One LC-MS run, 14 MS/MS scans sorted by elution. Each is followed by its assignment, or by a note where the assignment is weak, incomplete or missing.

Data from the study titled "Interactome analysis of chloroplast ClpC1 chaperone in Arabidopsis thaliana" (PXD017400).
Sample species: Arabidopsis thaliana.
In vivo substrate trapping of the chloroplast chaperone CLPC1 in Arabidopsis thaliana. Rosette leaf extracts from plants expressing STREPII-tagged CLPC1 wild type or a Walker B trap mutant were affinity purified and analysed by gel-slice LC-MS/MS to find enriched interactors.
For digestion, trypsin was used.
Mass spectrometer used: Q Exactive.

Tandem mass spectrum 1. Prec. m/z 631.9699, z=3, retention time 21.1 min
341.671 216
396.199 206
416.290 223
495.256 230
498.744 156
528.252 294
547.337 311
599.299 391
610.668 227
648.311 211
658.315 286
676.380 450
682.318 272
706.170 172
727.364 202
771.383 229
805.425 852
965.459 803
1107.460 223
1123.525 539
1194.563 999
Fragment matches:
416.290,y3
547.337,y4
676.380,y5
805.425,y6
965.459,y7
1123.525,y9
1194.563,y10
648.311,y11^2
528.252,b4
599.299,b5
771.383,b7
396.199,b3-18
682.318,b6-18
341.671,b6-18^2
Best hit: HYLNATAGTC[Carbamidomethyl]EEMIKR
Confidence: 50%
Runners-up: HYLNATAGTC[Carbamidomethyl]EEMLKR [50%]

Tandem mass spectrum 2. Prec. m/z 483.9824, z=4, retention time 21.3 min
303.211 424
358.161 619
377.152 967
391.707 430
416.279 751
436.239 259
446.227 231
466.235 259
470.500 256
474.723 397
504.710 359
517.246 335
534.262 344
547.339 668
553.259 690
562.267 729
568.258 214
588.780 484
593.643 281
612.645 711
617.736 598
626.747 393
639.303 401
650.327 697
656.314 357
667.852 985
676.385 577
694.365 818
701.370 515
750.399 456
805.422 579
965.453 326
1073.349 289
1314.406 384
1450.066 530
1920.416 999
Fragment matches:
303.211,y2
547.339,y4
676.385,y5
805.422,y6
965.453,y7
553.259,y9^2
588.780,y10^2
639.303,y11^2
656.314,b6
Best hit: GHYLNATAGT[Dehydrated]C[Carbamidomethyl]EEMIKR
Confidence: 45%
Runners-up: GHYLNATAGT[Dehydrated]C[Carbamidomethyl]EEMLKR [45%]

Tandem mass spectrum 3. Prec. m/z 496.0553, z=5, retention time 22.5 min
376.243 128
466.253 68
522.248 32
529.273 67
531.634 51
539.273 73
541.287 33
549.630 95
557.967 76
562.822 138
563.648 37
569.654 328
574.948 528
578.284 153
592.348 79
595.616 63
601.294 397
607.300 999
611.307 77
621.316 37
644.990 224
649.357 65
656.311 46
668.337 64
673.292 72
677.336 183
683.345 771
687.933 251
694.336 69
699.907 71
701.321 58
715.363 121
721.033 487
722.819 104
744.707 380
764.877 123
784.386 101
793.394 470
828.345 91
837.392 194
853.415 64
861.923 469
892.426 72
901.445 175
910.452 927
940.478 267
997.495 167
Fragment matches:
649.357,y5
940.478,y7
997.495,y8
611.307,y10^2
764.877,y13^2
793.394,y14^2
861.923,y15^2
574.948,y15^3
910.452,y16^2
607.300,y16^3
644.990,y17^3
683.345,y18^3
721.033,y19^3
744.707,y20^3
784.386,y14-18^2
853.415,y15-17^2
901.445,y16-18^2
Best hit: IMALDLPHGGHLSHGYQTDTK[Carbamidomethyl]K
Confidence: 50%
Runners-up: IMALDLPHGGHLSHGYQTD[Carbamidomethyl]TKK [15%]

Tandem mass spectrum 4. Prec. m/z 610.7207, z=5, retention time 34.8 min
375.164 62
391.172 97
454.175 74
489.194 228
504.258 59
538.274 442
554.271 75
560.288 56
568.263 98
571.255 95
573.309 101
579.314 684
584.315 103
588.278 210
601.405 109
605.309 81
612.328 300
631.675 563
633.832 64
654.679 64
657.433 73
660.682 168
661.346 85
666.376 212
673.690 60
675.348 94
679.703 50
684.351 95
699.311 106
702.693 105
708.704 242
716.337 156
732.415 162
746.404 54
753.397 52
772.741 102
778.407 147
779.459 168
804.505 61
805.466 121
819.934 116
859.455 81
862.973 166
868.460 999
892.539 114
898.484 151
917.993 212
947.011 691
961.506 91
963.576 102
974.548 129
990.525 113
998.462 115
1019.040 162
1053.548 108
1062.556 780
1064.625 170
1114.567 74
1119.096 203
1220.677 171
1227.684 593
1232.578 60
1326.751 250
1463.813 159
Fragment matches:
538.274,y4
666.376,y5
779.459,y6
892.539,y7
963.576,y8
1064.625,y9
1227.684,y10
1326.751,y11
1463.813,y12
732.415,y12^2
862.973,y14^2
898.484,y15^2
947.011,y16^2
631.675,y16^3
990.525,y17^2
660.682,y17^3
1019.040,y18^2
679.703,y18^3
1062.556,y19^2
708.704,y19^3
1119.096,y20^2
746.404,y20^3
375.164,b3
588.278,b5
716.337,b6
1053.548,y19-18^2
571.255,b5-17
699.311,b6-17
560.288,a5
Best hit: W[Dioxidation]GVNVQPLSGSPANFHVYTALLKPHER
Confidence: 85%
Order not shown by the fragments: W1-V3, N4-V5, N14-F15, P24-R27

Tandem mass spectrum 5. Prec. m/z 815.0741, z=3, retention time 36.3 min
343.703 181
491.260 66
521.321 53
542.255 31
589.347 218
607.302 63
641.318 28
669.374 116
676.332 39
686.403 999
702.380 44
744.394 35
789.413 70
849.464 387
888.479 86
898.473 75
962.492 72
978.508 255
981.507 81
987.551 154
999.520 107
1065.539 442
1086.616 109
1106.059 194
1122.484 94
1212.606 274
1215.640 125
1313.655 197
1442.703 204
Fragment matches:
589.347,y5
686.403,y6
343.703,y6^2
849.464,y7
978.508,y8
1065.539,y9
1212.606,y10
1313.655,y11
1442.703,y12
1106.059,y19^2
669.374,y6-17
607.302,b11-18^2
521.321,internal PPLGR
Best hit: MTPTKPM[Oxidation]VVETFSEYPPLGRF
Confidence: 80%
Runners-up: M[Oxidation]TPTKPMVVETFSEYPPLGRF [5%]

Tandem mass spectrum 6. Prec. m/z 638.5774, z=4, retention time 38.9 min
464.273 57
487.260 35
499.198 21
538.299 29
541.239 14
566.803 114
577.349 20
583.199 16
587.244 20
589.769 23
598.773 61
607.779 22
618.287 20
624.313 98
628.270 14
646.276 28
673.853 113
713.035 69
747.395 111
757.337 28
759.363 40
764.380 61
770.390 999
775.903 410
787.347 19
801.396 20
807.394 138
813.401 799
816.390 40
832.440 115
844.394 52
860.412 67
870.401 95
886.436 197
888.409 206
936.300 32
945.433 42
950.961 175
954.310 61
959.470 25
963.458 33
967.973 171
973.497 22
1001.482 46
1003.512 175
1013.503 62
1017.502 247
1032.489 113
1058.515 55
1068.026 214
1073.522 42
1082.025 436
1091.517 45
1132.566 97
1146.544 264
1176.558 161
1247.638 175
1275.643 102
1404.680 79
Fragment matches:
566.803,y9^2
1247.638,y10
624.313,y10^2
673.853,y11^2
747.395,y12^2
775.903,y13^2
832.440,y14^2
713.035,y18^3
770.390,y20^3
813.401,y21^3
787.347,b7
888.409,b8
1001.482,b9
1058.515,b10
759.363,b20^3
618.287,y5-17
1146.544,y20-17^2
870.401,b8-18
860.412,a8
973.497,a9
Best hit: LEGDRESTLGFVDLLRDD[Dehydrated]YVEK
Confidence: 40%
Runners-up: LEGDRESTLGFVDLLRD[Dehydrated]DYVEK [35%]; LEGDRESTLGFVDLLRDDYVE[Dehydrated]K [10%]
Protein match: Ribulose bisphosphate carboxylase large chain (rbcL, O03042) | Protein's organism: Arabidopsis thaliana

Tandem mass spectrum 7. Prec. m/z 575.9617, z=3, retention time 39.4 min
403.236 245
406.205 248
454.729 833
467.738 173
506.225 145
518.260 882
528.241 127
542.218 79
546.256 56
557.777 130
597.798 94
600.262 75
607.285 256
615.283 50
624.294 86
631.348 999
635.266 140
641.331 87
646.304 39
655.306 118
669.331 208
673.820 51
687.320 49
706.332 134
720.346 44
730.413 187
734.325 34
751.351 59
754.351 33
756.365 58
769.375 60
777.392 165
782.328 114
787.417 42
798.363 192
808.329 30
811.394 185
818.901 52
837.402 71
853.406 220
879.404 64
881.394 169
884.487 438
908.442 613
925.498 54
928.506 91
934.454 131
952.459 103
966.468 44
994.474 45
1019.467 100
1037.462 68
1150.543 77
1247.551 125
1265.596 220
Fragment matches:
403.236,y3
518.260,y4
631.348,y5
730.413,y6
928.506,y8
597.798,y10^2
655.306,y11^2
798.363,b7
646.304,y11-18^2
769.375,y13-18^2
818.901,y14-18^2
Best hit: AVFVDLEPTVIDEVR with an aluminium ion in place of three protons (+23.958 Da); the site is not settled
Confidence: 90%

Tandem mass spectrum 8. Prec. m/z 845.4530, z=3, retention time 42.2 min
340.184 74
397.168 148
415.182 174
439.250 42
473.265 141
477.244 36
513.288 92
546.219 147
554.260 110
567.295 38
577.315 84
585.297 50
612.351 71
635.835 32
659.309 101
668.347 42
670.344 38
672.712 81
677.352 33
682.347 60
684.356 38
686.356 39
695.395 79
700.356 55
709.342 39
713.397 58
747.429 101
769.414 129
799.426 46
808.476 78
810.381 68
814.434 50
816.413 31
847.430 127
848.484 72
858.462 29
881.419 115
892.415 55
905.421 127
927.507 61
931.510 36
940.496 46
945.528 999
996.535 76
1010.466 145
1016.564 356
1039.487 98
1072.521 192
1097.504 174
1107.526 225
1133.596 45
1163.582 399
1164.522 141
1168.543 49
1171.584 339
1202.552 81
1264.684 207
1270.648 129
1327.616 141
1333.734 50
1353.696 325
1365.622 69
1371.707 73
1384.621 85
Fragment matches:
577.315,y5
747.429,y7
848.484,y8
945.528,y9
473.265,y9^2
1016.564,y10
1264.684,y12
415.182,b4
546.219,b5
659.309,b6
1072.521,b10
1171.584,b11
1270.648,b12
635.835,b12^2
1371.707,b13
686.356,b13^2
927.507,y9-18
397.168,b4-18
1353.696,b13-18
677.352,b13-18^2
Best hit: [Formyl]-VETGMIKPGMVVTFAPTGLTTEVK
Confidence: 75%
Runners-up: VET[Formyl]GMIKPGMVVTFAPTGLTTEVK [15%]

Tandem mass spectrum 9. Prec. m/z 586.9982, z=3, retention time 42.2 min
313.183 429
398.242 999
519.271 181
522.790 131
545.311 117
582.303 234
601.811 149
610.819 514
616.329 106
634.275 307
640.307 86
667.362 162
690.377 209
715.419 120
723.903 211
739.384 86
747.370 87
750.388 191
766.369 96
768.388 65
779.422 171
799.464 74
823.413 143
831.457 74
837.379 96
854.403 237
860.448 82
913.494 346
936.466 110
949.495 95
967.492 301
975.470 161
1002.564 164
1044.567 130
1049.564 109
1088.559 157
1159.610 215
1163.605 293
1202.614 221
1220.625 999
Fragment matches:
398.242,y4
545.311,y5
715.419,y7
854.403,y8
967.492,y9
1163.605,y11
582.303,y11^2
1220.625,y12
610.819,y12^2
667.362,y13^2
723.903,y14^2
313.183,b3
1044.567,b10
837.379,y8-17
1202.614,y12-18
601.811,y12-18^2
779.422,y15-17^2
Best hit: IAQIIGPVLDVAFPPGK and an aluminium ion in place of three protons (+23.958 Da), position not fixed by the fragments
Confidence: 90%
Protein match: ATP synthase subunit beta, chloroplastic (atpB, P19366) | Protein's organism: Arabidopsis thaliana

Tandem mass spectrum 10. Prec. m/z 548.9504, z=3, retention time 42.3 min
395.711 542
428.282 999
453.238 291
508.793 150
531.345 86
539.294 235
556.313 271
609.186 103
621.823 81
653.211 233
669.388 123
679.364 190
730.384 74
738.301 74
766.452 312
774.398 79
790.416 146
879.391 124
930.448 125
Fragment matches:
556.313,y5
669.388,y6
766.452,y7
679.364,y12^2
453.238,y12^3
653.211,b5
879.391,b7
539.294,y5-17
621.823,y11-18^2
Best hit: TWPEDILPLQPVGR plus an aluminium ion in place of three protons (+23.958 Da), site not determined
Confidence: 40%

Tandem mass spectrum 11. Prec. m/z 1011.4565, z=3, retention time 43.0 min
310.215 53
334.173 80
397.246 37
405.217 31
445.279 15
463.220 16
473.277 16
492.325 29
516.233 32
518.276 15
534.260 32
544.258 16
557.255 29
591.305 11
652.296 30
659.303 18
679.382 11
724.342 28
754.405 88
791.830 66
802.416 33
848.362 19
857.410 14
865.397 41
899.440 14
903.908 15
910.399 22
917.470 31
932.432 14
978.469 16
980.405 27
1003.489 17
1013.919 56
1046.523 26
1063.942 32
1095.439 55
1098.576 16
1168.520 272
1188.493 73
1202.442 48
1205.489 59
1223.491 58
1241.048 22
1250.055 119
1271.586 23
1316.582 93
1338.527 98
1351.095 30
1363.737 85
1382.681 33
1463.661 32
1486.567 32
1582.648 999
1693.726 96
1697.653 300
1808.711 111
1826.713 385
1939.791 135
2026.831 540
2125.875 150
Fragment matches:
518.276,y4
865.397,y6
980.405,y7
1095.439,y8
1223.491,y9
1338.527,y10
1582.648,y12
791.830,y12^2
1697.653,y13
1826.713,y14
1939.791,y15
2026.831,y16
1013.919,y16^2
2125.875,y17
1168.520,y19^2
1250.055,y20^2
334.173,b3
405.217,b4
534.260,b5
848.362,y6-17
1205.489,y9-18
1808.711,y14-18
1241.048,y20-18^2
310.215,internal PIV
397.246,internal PIVS
463.220,internal VAEY
473.277,internal YPIV
Best hit: SFVAEYPIVSIEDPFDQDDW[Dioxidation]EHYAK
Confidence: 85%
Order not shown by the fragments: S1-V3, P7-I8, P14-F15, W20-E21, H22-K25

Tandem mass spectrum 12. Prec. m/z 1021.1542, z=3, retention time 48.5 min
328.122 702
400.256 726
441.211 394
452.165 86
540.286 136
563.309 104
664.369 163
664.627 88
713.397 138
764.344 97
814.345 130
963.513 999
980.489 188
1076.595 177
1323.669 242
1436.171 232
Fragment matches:
400.256,y4
563.309,y5
664.369,y6
963.513,y9
1076.595,y10
328.122,b3
441.211,b4
540.286,b5
814.345,b7
Best hit: [Formyl]-NNAIVC[Carbamidomethyl]NIGHFDNEIDMLGLETYPGVK
Confidence: 40%

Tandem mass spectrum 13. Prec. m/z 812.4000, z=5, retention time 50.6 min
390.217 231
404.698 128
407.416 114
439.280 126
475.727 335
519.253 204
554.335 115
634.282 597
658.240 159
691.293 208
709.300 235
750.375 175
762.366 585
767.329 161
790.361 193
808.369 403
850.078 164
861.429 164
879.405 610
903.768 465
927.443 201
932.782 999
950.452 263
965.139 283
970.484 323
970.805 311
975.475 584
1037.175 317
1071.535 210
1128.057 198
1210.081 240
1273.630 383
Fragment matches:
519.253,y5
634.282,y6
975.475,y9
762.366,y14^2
970.484,y17^2
1071.535,y19^2
1128.057,y20^2
1273.630,y22^2
903.768,y23^3
932.782,y24^3
709.300,b6
808.369,b7
879.405,b8
950.452,b9
691.293,b6-18
790.361,b7-18
Best hit: YTDESLVAAAQLSYQYISDRFLPDKAIDLIDEAGSR and an aluminium ion in place of three protons (+23.958 Da), position not fixed by the fragments
Confidence: 40%

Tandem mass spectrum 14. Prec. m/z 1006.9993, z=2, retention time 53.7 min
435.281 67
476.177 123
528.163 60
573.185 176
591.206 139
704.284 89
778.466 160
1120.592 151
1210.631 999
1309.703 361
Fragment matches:
778.466,y6
1210.631,y10
1309.703,y11
476.177,b4
591.206,b5
704.284,b6
573.185,b5-18
Best hit: [Formyl]-EGNFDLVGNNFPVFFIR
Confidence: 40%